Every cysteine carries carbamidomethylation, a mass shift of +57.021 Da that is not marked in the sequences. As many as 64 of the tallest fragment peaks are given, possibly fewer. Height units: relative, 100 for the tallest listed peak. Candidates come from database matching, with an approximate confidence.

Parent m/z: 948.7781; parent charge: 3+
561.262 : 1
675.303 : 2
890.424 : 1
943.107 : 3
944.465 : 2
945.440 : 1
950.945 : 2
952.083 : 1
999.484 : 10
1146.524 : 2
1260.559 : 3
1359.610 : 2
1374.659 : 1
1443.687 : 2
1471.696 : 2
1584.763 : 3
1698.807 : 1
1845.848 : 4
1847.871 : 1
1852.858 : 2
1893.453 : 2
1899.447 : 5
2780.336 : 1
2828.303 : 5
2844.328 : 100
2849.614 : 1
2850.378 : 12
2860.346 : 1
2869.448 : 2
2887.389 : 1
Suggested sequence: FNKDQQSAFYEILNM(ox)PNLNEEQR
Confidence: 90%
PTMs: oxidation on M15 | Chemical formula: C123H186N34O42S | Calculated mass: 2843.3185 Da | Error: -2.1 ppm | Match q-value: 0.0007 | Protein match: Immunoglobulin G-binding protein A (spa, P38507) | Residues: 100-122 | Taxon: Staphylococcus aureus | Measured neutral mass: 2843.312 Da
Marked peaks: 561.262 y4+, 675.303 y5+, 999.484 y8+, 1146.524 y9+, 1260.559 y10+, 1471.696 b12+, 1584.763 b13+, 1698.807 b14+, 1845.848 b15+, 1443.687 a12+, 943.107 prec-NH3+++, 2844.328 prec+

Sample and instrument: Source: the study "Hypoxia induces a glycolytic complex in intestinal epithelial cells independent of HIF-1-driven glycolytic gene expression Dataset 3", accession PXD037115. This sample is of Homo sapiens origin. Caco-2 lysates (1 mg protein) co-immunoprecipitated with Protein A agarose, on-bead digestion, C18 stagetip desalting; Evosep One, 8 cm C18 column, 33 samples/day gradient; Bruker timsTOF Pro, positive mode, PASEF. Enzyme used for proteolysis: trypsin. Charge deconvolution was applied to those fragments whose charge was readable.